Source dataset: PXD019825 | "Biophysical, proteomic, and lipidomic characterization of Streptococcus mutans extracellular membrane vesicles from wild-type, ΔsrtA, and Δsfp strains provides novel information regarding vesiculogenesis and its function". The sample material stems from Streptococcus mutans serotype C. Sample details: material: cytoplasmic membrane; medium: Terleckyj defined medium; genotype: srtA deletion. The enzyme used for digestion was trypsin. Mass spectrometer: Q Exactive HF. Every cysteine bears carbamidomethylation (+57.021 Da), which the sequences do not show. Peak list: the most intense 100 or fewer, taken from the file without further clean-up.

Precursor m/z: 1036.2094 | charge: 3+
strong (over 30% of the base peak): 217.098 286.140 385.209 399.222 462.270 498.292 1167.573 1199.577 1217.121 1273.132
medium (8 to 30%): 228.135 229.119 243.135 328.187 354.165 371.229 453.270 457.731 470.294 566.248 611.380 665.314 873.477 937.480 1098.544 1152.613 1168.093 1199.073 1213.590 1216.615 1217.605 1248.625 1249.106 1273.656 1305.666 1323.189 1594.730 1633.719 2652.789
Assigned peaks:
m/z 228.135: internal-GLG
m/z 286.140: b3
m/z 328.187: internal-DIV
m/z 371.229: a4
m/z 399.222: b4
m/z 462.270: y4
m/z 470.294: a5
m/z 498.292: b5
m/z 611.380: b6
m/z 873.477: y9-CH4SO
m/z 937.480: y9
m/z 1199.073: y22++
m/z 1199.577: y22++ isotope
m/z 1216.615: y23-CH4SO++
m/z 1217.121: y23-CH4SO++ isotope
m/z 1248.625: y23++
m/z 1323.189: b25++
Proposed peptides: {"GLDIVIVTTANTDEESRELLTGLGM(+15.99)PFAK": "90%"}
Modifications: oxidation on M25
Molecular formula: C135H224N34O47S
Calculated monoisotopic mass: 3105.5904 Da
Matched intensity: 52%
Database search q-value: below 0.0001
Species: Streptococcus mutans
Residues whose order the peaks leave open: G1-D3, T8-L20, T21-M25, P26-K29